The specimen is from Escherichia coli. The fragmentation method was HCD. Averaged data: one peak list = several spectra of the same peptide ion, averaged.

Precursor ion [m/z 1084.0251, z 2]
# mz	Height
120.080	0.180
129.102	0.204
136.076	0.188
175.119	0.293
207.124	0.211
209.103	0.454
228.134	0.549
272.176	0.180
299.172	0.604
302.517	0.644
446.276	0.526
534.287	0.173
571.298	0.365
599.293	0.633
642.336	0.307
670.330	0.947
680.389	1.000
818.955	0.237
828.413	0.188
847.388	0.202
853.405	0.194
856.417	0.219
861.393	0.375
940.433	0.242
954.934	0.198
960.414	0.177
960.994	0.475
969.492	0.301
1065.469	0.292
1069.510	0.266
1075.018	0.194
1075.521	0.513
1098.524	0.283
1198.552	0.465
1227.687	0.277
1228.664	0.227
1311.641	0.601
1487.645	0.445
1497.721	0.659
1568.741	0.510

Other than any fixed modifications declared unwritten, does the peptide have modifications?
Nope.

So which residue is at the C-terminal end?
Lysine (K).

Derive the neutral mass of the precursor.
2166.036 Da = 2 × (m/z − 1.00728).

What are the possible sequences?
- LNAYHAWLEMEEPHWLK	firm

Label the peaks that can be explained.
129.102 y(1)-H2O, 136.076 imm Y, 209.103 int(HA), 228.134 b(2), 299.172 b(3), 446.276 y(3), 534.287 int(PHWL), 571.298 a(5), 599.293 b(5), 642.336 a(6), 670.330 b(6), 680.389 y(5), 828.413 a(7), 853.405 y(13)++, 856.417 b(7), 861.393 b(14)++, 969.492 b(8), 1069.510 y(8), 1075.018 precursor-H2O++, 1075.521 precursor-NH3++, 1098.524 b(9), 1198.552 y(9), 1311.641 y(10), 1487.645 b(12), 1497.721 y(11), 1568.741 y(12)

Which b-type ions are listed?
b2, b3, b5, b6, b7, b8, b9, b12 and b14.

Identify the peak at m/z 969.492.
The identity of the m/z 969.492 peak is b(8): the first 8 residues (LNAYHAWL), charge 1+.